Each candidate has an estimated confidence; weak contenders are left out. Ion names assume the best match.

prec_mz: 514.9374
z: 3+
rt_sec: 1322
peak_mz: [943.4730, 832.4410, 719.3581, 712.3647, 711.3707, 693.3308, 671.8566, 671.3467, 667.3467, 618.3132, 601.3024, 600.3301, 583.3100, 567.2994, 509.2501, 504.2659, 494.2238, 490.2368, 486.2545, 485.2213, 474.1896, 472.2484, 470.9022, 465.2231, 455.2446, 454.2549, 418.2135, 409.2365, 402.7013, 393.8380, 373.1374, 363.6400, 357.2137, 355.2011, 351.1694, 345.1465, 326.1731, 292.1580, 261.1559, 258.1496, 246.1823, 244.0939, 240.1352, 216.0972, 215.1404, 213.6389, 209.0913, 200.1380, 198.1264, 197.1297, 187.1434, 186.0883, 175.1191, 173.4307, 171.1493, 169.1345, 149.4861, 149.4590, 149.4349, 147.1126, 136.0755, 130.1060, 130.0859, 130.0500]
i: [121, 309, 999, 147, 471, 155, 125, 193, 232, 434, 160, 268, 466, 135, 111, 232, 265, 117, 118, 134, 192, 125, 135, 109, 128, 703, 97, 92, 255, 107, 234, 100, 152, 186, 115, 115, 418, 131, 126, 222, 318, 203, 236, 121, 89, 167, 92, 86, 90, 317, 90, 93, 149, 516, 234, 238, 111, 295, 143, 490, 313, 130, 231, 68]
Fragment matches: 130.0859 is y1-17, 147.1126 is y1, 169.1345 is PV-28 internal, 187.1434 is LT-28 internal, 197.1297 is PV internal, 215.1404 is LT internal, 216.0972 is TN internal, 240.1352 is b2-18, 244.0939 is NE internal, 246.1823 is y2, 258.1496 is b2, 292.1580 is b5(2+), 326.1731 is EPV internal, 355.2011 is b3, 357.2137 is y3-18, 373.1374 is NEE internal, 454.2549 is b8-18(2+), 472.2484 is y8-17(2+), 486.2545 is y4-18, 504.2659 is y4, 583.3100 is b5, 618.3132 is y5, 711.3707 is b6, 719.3581 is y6, 832.4410 is y7, 943.4730 is y8-17
Rank 1: KEPVEQLTNEEVK - high, 99%
Chemical formula: C66H111N17O25
Calculated mass: 1541.7937 Da
Mass error: -2.2 ppm
Share of listed intensity explained: 56%
Bond coverage: 9 of 12
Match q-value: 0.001
From protein: Uncharacterized protein (HMPREF0397_0092, D5RA57)
Residues: 233-245

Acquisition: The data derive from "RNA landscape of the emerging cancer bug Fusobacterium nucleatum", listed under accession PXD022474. Taxon: Fusobacterium nucleatum subsp. nucleatum ATCC 23726. Sample details: strain: ATCC 23726. The enzyme used for digestion was trypsin. Fragmentation: HCD; instrument: Orbitrap Fusion.